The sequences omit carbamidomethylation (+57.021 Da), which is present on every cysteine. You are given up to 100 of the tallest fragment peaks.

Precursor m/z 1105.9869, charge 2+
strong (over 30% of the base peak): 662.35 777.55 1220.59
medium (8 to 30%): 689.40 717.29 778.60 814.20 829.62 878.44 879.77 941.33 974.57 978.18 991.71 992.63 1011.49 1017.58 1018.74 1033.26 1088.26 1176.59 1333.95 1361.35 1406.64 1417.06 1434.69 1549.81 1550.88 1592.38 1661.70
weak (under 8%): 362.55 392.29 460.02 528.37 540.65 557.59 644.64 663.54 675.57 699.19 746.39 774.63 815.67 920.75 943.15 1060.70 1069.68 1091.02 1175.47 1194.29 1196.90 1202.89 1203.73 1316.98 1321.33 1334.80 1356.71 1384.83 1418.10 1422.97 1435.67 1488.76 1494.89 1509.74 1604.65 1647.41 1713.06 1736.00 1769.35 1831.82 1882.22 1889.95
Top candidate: [Delta:H(2)C(2)]-GLFDEEM[Oxidation]NEILTDPSDDTK (tentative)
Neutral mass: 2209.959 Da
Fragment assignments:
- y6, 662.35
- y6+i, 663.54
- a6, 689.40
- b6, 717.29
- y7, 777.55
- y7+i, 778.60
- y8, 878.44
- y9-NH3, 974.57
- b8, 978.18
- y9, 991.71
- b10, 1220.59
- a12, 1406.64
- b12, 1434.69
- b12+i, 1435.67
- y13, 1494.89
- b13, 1549.81
- b13+i, 1550.88
- b16-NH3, 1831.82

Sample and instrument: Organism: Homo sapiens. Protease for the digest: trypsin. Fragment tolerance: 0.5 m/z.